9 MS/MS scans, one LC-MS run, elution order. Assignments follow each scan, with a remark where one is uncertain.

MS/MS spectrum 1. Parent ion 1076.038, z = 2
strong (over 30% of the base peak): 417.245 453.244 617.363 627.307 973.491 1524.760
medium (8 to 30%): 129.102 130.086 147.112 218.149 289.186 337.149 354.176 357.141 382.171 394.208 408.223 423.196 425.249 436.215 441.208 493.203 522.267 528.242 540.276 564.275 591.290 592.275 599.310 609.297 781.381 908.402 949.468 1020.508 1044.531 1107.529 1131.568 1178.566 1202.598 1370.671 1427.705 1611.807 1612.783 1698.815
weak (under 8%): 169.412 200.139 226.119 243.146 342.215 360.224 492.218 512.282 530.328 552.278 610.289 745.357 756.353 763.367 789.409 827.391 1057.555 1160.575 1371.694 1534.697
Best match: KNQ[-17.0265]VSSPGPAASAPSGDSIGAAAK
Confidence in the match: more likely than not, 65%
Other candidates: KN[-17.0265]QVSSPGPAASAPSGDSIGAAAK (less likely, 5%); something else (less likely, 30%)
Peak identities under the best match: 129.102 is y1-H2O | 130.086 is y1-NH3 | 147.112 is y1 | 200.139 is y2-H2O | 218.149 is y2 | 226.119 is b2-NH3 | 243.146 is b2 | 289.186 is y3 | 337.149 is b3-NH3 | 342.215 is y4-H2O | 354.176 is b3 | 357.141 is int(PSGD) | 360.224 is y4 | 394.208 is int(PGPAA) | 417.245 is y5 | 425.249 is a4 | 436.215 is b4-NH3 | 453.244 is b4 | 512.282 is a5 | 522.267 is b5-H2O | 530.328 is y6 | 540.276 is b5 | 599.310 is a6 | 609.297 is b6-H2O | 617.363 is y7 | 627.307 is b6 | 763.367 is b8-H2O | 781.381 is b8 | 789.409 is y9 | 949.468 is b10 | 973.491 is y11 | 1020.508 is b11 | 1044.531 is y12 | 1107.529 is b12 | 1131.568 is y13 | 1160.575 is b13-H2O | 1178.566 is b13 | 1202.598 is y14 | 1427.705 is y17 | 1524.760 is y18 | 1534.697 is b17 | 1611.807 is y19 | 1698.815 is y20

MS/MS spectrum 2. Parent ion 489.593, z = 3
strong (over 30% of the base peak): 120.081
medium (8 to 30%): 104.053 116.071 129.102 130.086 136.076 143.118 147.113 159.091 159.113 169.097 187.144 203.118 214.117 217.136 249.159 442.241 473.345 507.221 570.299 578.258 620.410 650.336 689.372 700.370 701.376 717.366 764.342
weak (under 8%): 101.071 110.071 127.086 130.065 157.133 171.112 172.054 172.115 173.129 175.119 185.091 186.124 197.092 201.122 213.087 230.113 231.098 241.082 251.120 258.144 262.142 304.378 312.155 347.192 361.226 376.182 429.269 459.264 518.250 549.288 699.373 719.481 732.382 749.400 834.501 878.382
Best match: RLGDQFVTTTAEK isolated at M+1
Confidence in the match: almost certain, 99%
Peak identities: 101.071 is imm. Q | 120.081 is imm. F | 127.086 is b2-NH3²⁺ | 129.102 is y1-H2O | 130.086 is y1-NH3 | 147.113 is y1 | 258.144 is y2-H2O | 347.192 is y3 | 442.241 is b4 | 549.288 is y5 | 570.299 is b5 | 650.336 is y6 | 689.372 is a6 | 717.366 is b6 | 732.382 is y7-NH3 | 749.400 is y7

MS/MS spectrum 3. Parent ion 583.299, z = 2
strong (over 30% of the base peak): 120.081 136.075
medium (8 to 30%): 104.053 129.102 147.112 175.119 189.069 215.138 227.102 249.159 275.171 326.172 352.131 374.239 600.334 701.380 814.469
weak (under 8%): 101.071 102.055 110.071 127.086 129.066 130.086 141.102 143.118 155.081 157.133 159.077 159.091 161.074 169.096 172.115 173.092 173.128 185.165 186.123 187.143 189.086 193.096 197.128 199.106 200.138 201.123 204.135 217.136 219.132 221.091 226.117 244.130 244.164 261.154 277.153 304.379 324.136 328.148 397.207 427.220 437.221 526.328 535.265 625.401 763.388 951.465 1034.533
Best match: MGYITPEVAGK
Confidence in the match: almost certain, 99%
Peak identities: 101.071 is int(AG-CO) | 102.055 is imm. E | 104.053 is imm. M | 129.066 is int(AG) | 129.102 is y1-H2O | 130.086 is y1-NH3 | 136.075 is imm. Y | 147.112 is y1 | 161.074 is a2 | 186.123 is y2-H2O | 187.143 is int(IT-CO) | 189.069 is b2 | 193.096 is int(GY-CO) | 197.128 is int(IT-H2O) | 199.106 is int(TP) | 204.135 is y2 | 215.138 is int(IT) | 221.091 is int(GY) | 227.102 is int(PE) | 249.159 is int(YI-CO) | 275.171 is y3 | 277.153 is int(YI) | 324.136 is a3 | 326.172 is int(PEV) | 328.148 is int(TPE) | 352.131 is b3 | 374.239 is y4 | 397.207 is int(PEVA) | 427.220 is int(TPEV) | 600.334 is y6 | 701.380 is y7 | 814.469 is y8

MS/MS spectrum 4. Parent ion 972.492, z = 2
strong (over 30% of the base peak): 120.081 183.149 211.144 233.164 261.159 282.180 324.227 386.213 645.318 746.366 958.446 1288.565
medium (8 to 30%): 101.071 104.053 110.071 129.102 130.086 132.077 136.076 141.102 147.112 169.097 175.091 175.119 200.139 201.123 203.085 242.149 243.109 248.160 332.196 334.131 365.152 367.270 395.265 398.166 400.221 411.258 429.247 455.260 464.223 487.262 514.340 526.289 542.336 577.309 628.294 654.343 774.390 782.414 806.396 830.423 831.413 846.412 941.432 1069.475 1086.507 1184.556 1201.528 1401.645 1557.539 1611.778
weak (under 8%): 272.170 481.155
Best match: FIAPLVTDQPDTPGNETK isolated at M+1
Confidence in the match: almost certain, 99%
Peak identities: 101.071 is imm. Q | 120.081 is imm. F | 129.102 is y1-H2O | 130.086 is y1-NH3 | 141.102 is int(AP-CO) | 147.112 is y1 | 169.097 is int(AP) | 183.149 is int(PL-CO) | 201.123 is int(VT) | 211.144 is int(PL) | 233.164 is a2 | 248.160 is y2 | 261.159 is b2 | 282.180 is int(IAP) | 332.196 is b3 | 395.265 is int(IAPL) | 398.166 is int(PGNE) | 411.258 is int(PLVT) | 429.247 is b4 | 514.340 is a5 | 526.289 is int(PLVTD) | 542.336 is b5 | 628.294 is y6-NH3 | 645.318 is y6 | 654.343 is int(PLVTDQ) | 746.366 is y7 | 806.396 is y15²⁺ | 958.446 is y9 | 1069.475 is y10-NH3 | 1086.507 is y10 | 1201.528 is y11 | 1401.645 is y13 | 1611.778 is y15

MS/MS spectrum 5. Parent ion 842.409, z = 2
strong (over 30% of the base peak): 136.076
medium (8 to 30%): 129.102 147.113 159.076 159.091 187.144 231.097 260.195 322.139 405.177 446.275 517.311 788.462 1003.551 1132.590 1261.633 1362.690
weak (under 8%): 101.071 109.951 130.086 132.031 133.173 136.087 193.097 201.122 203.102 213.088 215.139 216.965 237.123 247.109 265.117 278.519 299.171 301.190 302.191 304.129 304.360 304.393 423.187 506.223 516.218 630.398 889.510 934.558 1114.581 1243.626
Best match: no peptide assigned

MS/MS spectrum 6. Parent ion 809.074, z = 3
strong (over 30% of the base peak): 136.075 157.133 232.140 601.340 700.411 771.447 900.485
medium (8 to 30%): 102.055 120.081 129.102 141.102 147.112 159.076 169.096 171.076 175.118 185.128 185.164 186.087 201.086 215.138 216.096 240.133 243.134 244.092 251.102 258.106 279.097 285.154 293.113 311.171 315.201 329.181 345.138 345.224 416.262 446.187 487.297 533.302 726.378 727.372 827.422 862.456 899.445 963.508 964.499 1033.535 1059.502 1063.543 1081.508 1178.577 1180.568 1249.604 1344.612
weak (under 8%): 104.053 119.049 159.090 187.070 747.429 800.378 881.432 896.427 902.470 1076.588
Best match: KKEAAEFSAGEAELTDTLSALSR isolated at M+1
Confidence in the match: highly likely, 90%
Peak identities: 102.055 is imm. E | 120.081 is imm. F | 129.102 is b2²⁺ | 175.118 is y1 | 329.181 is b6²⁺ | 533.302 is y5 | 747.429 is y7 | 862.456 is y8 | 963.508 is y9 | 1076.588 is y10

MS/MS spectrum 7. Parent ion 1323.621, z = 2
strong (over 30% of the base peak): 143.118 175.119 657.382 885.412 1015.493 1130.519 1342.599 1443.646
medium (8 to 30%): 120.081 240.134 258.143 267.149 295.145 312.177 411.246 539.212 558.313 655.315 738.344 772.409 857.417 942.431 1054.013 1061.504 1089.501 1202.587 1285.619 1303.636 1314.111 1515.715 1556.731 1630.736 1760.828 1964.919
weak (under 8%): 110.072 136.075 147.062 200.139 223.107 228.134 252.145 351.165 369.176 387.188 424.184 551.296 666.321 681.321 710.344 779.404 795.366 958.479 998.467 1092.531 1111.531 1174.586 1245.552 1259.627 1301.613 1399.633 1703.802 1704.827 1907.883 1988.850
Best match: FFEDKGFGFITPEDGGEDVFVHR isolated at M+1
Confidence in the match: almost certain, 98%
Peak identities: 110.072 is imm. H | 120.081 is imm. F | 175.119 is y1 | 267.149 is a2 | 295.145 is b2 | 312.177 is y2 | 411.246 is y3 | 424.184 is b3 | 539.212 is b4 | 558.313 is y4 | 657.382 is y5 | 772.409 is y6 | 958.479 is y8 | 998.467 is y9-NH3 | 1015.493 is y9 | 1054.013 is y19²⁺ | 1111.531 is y20²⁺ | 1130.519 is y10 | 1314.111 is precursor-H2O²⁺ | 1515.715 is b13 | 1630.736 is b14 | 1988.850 is b18

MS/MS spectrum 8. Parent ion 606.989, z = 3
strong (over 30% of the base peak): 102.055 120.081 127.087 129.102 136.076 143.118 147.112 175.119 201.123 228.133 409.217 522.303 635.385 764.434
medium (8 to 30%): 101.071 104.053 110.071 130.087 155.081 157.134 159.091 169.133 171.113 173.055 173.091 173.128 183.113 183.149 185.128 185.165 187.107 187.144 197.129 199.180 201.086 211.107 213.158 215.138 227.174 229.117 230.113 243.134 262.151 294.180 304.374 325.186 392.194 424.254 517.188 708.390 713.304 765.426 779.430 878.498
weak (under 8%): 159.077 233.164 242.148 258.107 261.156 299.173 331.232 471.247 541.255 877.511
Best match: LNPVTQDGDLELIFSR isolated at M+2
Confidence in the match: almost certain, 99%
Peak identities: 101.071 is imm. Q | 102.055 is imm. E | 120.081 is imm. F | 175.119 is y1 | 211.107 is b2-NH3 | 228.133 is b2 | 262.151 is y2 | 325.186 is b3 | 392.194 is y3-NH3 | 409.217 is y3 | 424.254 is b4 | 471.247 is int(DLEL) | 522.303 is y4 | 635.385 is y5 | 764.434 is y6 | 877.511 is y7

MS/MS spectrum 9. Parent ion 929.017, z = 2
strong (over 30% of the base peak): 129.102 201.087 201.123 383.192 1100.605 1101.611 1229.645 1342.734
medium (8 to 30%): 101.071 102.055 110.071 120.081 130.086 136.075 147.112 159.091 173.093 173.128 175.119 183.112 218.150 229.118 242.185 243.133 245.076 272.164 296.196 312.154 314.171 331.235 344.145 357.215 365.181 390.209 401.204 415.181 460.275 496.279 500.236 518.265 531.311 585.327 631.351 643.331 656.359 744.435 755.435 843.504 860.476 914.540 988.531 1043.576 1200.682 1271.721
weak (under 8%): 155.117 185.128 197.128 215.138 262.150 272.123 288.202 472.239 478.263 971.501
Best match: EALSILEGEAVLLQQSR isolated at M+1
Confidence in the match: almost certain, 99%
Peak identities: 101.071 is imm. Q | 102.055 is a1 | 173.093 is a2 | 175.119 is y1 | 201.087 is b2 | 262.150 is y2 | 314.171 is b3 | 383.192 is b4-H2O | 390.209 is y3 | 401.204 is b4 | 496.279 is b5-H2O | 518.265 is y4 | 631.351 is y5 | 744.435 is y6 | 843.504 is y7 | 914.540 is y8 | 1043.576 is y9 | 1100.605 is y10 | 1101.611 is y10 M+1 | 1229.645 is y11 | 1342.734 is y12

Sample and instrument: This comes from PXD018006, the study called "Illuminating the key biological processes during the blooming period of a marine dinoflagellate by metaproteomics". Sample source (organism): Prorocentrum donghaiense. Conditions of this sample: material: cells (field phytoplankton); setting: coastal sea, dinoflagellate bloom area; extract: tryptic peptides, high-pH reversed-phase fraction. Protease for the digest: trypsin. The measurements used Q Exactive HF as the mass spectrometer and HCD for fragmentation.